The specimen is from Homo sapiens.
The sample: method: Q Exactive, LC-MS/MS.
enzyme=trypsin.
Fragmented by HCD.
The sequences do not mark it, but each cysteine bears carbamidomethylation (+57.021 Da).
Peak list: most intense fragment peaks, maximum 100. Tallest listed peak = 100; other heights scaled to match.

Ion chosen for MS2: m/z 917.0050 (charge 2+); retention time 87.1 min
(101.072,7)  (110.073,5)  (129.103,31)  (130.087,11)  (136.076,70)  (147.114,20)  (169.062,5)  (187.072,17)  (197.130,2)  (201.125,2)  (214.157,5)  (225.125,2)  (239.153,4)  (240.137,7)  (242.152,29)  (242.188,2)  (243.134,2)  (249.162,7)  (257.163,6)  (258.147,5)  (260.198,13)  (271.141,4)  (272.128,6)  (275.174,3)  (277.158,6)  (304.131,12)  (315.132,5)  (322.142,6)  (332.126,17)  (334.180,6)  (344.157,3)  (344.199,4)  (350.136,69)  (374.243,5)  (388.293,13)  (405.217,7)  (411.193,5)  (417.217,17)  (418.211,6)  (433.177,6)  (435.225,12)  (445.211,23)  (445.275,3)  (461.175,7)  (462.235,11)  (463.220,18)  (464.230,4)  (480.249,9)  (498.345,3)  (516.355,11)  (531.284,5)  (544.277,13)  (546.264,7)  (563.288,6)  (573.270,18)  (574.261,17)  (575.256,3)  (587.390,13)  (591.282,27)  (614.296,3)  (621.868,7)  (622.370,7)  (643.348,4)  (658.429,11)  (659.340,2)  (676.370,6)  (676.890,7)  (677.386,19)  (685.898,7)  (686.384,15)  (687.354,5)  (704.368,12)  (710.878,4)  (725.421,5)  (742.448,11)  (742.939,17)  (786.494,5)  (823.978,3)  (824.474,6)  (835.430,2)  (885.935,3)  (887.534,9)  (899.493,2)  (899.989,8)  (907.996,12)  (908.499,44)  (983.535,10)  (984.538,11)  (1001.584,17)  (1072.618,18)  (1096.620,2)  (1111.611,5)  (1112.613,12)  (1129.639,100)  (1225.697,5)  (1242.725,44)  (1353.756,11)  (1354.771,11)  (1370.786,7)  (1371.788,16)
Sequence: EGYLQIGANTQAAQKLK 0.99
Precursor mass error: +8.9 ppm
Cleavages seen: 15 of 16
Protein match: Liver carboxylesterase 1 (CES1, P23141)
Residues: 524-540
Taxon: Homo sapiens
Order not shown by the fragments: E1-G2
Peak labels: 1129.639 [y11], 136.076 [Imm-Y], 350.136 [b3], 1242.725 [y12], 908.499 [prec-NH3++], 129.103 [y1-H2O], 242.152 [int. LQ], 591.282 [b5], 445.211 [b4-H2O], 147.114 [y1], 677.386 [y13-NH3++], 463.220 [b4], 1072.618 [y10], 573.270 [b5-H2O], 332.126 [b3-H2O], 574.261 [b5-NH3], 1001.584 [y9], 187.072 [b2], 260.198 [y2], 587.390 [y5], 388.293 [y3], 704.368 [b6], 1112.613 [y11-NH3], 435.225 [a4], 907.996 [prec-H2O++], 462.235 [int. GYLQ], 742.448 [y14++], 130.087 [y1-NH3], 984.538 [y9-NH3], 658.429 [y6], 1353.756 [y13-NH3], 516.355 [y4], 887.534 [y8], 1370.786 [y13], 685.898 [y13++], 405.217 [int. YLQ], 676.890 [y13-H2O++], 101.072 [Imm-Q], 249.162 [int. YL-CO], 622.370 [y12++ isotope], 621.868 [y12++], 676.370 [a6], 277.158 [int. YL], 322.142 [a3], 563.288 [a5], 334.180 [int. GYL], 257.163 [int. QK], 1225.697 [y12-NH3], 214.157 [int. LQ-CO], 786.494 [y7], 169.062 [b2-H2O], 1111.611 [y11-H2O], 271.141 [int. QAA], 823.978 [y15++], 498.345 [y4-H2O], 344.157 [int. NTQ], 242.188 [y2-H2O], 835.430 [b16-NH3++]